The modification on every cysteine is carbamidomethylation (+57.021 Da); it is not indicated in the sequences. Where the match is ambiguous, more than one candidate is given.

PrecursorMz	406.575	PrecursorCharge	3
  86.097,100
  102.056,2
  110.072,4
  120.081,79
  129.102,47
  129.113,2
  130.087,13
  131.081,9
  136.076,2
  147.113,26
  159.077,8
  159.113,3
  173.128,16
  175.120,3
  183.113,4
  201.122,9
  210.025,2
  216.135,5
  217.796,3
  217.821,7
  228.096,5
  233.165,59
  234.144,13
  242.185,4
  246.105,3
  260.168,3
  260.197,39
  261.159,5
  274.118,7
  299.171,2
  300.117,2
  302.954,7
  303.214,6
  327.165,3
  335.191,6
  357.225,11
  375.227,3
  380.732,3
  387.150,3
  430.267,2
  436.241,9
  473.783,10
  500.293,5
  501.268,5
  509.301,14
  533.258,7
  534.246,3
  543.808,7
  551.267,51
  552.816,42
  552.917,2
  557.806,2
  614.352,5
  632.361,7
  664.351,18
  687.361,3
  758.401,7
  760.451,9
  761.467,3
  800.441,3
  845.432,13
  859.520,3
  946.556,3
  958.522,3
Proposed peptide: LSASVKKEDLK (secure)
PTMs: none
Intensity explained: 52%
Cleavages seen: 9 of 10
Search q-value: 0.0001
Source protein: Death-inducer obliterator 1 (DIDO1, Q9BTC0)
Position in protein: 874-884
Observed mass: 1216.703 Da
Fragment annotation: 86.097 is imm L/I, 102.056 is imm E, 129.102 is y1-H2O+, 130.087 is y1-NH3+, 131.081 is int SA-CO, 147.113 is y1+, 159.077 is int SA, 173.128 is a2+, 183.113 is b2-H2O+, 201.122 is b2+, 242.185 is y2-H2O+, 260.197 is y2+, 375.227 is y3+, 380.732 is y6++, 430.267 is y7++, 473.783 is y8++, 500.293 is y9-H2O++, 501.268 is int KKED, 509.301 is y9++, 543.808 is y10-H2O++, 552.816 is y10++, 614.352 is y5-H2O+, 632.361 is y5+, 760.451 is y6+, 859.520 is y7+, 946.556 is y8+, 958.522 is b9+
Probably co-isolated: FIDTTSK (2+), giving 234.144 is y2+, 261.159 is b2+, 335.191 is y3+, 436.241 is y4+, 551.267 is y5+, 664.351 is y6+

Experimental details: Species: Homo sapiens. Sample details: strain: HEK293; material: cells; extract: FLAG immunoprecipitation. Digestion enzyme: trypsin. Fragmentation by HCD; spectra measured on Q Exactive HF.